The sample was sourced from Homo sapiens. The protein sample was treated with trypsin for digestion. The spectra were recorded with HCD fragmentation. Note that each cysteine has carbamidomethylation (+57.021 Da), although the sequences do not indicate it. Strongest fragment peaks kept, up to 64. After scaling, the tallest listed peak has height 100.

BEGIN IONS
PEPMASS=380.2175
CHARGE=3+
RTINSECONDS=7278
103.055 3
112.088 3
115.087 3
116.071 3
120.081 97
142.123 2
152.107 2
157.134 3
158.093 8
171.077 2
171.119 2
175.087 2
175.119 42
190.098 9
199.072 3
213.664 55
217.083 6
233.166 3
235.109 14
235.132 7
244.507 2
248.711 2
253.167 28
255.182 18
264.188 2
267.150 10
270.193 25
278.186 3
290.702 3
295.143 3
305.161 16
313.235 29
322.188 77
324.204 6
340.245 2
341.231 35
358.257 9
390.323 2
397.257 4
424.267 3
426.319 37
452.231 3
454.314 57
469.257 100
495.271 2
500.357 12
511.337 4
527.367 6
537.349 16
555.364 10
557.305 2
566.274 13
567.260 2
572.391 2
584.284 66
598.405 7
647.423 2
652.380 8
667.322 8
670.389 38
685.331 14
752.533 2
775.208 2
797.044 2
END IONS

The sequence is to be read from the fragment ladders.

The precursor m/z of 380.2175 at charge 3+ translates to a neutral mass of 1137.631 Da.

From a start of water plus a proton (19.018), the y ions read from the C-terminal end:
y1 175.119: +156.101 = R
y2 322.188: +147.069 = F
y3 469.257: +147.069 = F
y4 584.284: +115.027 = D
y5 685.331: +101.047 = T
Whole peptide (MH+) minus the last y ion: 453.31 = a stretch that the mass alone does not identify

Take a proton (1.007) as the start and read the b series from the N-terminus:
b2 270.193: +269.186 = a gap, perhaps L/I + R
b3 341.231: +71.038 = A
b4 454.314: +113.083 = L/I
b5 555.364: +101.050 = T
b6 670.389: +115.025 = D
MH+ - H2O - last b ion: 450.24 = a stretch that the mass alone does not identify

Result: [269.186 Da]ALTDFFR, incomplete where a mass is shown. L = Leu or Ile.

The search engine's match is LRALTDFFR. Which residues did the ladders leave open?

269.186: LR, 269.185 by calculation
Peptide mass: 1137.629 Da (calculated).

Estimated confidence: very strong, 99%
Identified fragments:
mz,ion
175.119,y1
322.188,y2
469.257,y3
235.132,y3 2+
584.284,y4
685.331,y5
270.193,b2
341.231,b3
171.119,b3 2+
454.314,b4
555.364,b5
278.186,b5 2+
670.389,b6
158.093,y1-NH3
305.161,y2-NH3
452.231,y3-NH3
566.274,y4-H2O
567.260,y4-NH3
667.322,y5-H2O
253.167,b2-NH3
324.204,b3-NH3
537.349,b5-H2O
652.380,b6-H2O
313.235,a3
426.319,a4
527.367,a5
199.072,int TD-H2O
217.083,int TD
267.150,int FF-CO
295.143,int FF
112.088,imm. R-NH3
120.081,imm. F